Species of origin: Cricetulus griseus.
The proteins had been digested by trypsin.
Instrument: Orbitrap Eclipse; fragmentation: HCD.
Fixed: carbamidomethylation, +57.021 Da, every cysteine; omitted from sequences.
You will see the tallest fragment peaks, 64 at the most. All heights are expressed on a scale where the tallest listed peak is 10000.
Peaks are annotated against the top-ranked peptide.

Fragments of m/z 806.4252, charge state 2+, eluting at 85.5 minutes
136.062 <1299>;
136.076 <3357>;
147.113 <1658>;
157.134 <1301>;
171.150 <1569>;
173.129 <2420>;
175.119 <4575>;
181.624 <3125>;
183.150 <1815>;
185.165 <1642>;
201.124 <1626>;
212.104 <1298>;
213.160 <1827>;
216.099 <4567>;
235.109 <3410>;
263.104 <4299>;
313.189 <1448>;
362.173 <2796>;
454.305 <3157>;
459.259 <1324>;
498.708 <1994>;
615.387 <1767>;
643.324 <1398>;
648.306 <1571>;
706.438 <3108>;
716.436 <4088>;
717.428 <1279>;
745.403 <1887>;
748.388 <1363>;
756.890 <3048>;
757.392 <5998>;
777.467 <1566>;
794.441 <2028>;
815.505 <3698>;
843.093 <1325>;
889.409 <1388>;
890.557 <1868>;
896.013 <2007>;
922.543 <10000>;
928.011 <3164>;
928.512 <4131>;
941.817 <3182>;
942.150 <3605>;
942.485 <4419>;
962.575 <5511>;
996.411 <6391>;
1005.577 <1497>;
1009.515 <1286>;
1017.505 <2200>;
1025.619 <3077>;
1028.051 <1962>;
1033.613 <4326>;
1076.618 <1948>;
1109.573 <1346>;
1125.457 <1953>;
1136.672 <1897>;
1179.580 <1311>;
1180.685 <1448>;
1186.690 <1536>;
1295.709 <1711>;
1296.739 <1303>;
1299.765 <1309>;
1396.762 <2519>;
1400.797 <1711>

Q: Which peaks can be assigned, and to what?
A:
| m/z | ion |
|---|---|
| 147.113 | y(1) +K |
| 615.387 | y(6) |
| 716.436 | y(7) +T |
| 815.505 | y(8) +V |
| 962.575 | y(9) +F |
| 1033.613 | y(10) +A |
| 1180.685 | y(11) +F |
| 1295.709 | y(12) +D |
| 1396.762 | y(13) +T |
| 216.099 | b(2) +SQ |
| 201.124 | y(2)-NH3 |

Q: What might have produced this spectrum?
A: SQTDFAFVTGNLIAK
Reliability: firm, 99%
Close rivals: none close

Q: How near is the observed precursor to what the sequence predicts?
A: The m/z calculates to 806.4225, so the error is +3.4 ppm.

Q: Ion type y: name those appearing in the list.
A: y1, y6, y7, y8, y9, y10, y11, y12 and y13.

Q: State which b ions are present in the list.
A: b2.

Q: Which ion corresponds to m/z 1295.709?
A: At m/z 1295.709 the ion is y(12), which denotes the last 12 residues (DFAFVTGNLIAK), charge 1+.